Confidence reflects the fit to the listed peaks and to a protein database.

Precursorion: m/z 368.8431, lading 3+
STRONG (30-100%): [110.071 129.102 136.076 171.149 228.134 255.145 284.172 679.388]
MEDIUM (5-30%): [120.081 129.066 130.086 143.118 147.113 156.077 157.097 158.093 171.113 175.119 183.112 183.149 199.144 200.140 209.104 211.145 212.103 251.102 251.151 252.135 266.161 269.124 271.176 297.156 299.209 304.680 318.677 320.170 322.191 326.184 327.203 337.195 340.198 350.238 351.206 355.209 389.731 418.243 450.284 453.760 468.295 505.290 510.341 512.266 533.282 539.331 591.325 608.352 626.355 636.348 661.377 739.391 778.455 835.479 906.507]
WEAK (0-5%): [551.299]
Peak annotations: 175.119 [y1] | 322.191 [y2] | 450.284 [y3] | 636.348 [y5] | 318.677 [y5^2+] | 320.170 [b2] | 158.093 [y1-NH3] | 120.081 [Imm-F] | 136.076 [Imm-Y]
Sequence: YRC(+45.99)DAKFR, 0.90
PTMs: methylthio (MMTS) blocking on C3 | Error: +6.3 ppm | Bonds covered: 5 of 7 | Protein: Similar to phospholipase A2, group XIIB, isoform CRA_c (Pla2g12b, A6K3U7) | Organism: Rattus norvegicus | Precursor neutral mass: 1103.507 Da | Order not shown by the fragments: Y1-R2, D4-A5

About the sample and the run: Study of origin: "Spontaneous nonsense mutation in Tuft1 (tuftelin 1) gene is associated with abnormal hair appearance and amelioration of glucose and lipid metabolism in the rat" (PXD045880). This sample is of Rattus norvegicus origin. Experimental condition: strain: BXH6 recombinant inbred; material: liver; genotype: wild type. The digestion used trypsin. Mass spectrometer Orbitrap Exploris 480, fragmentation HCD.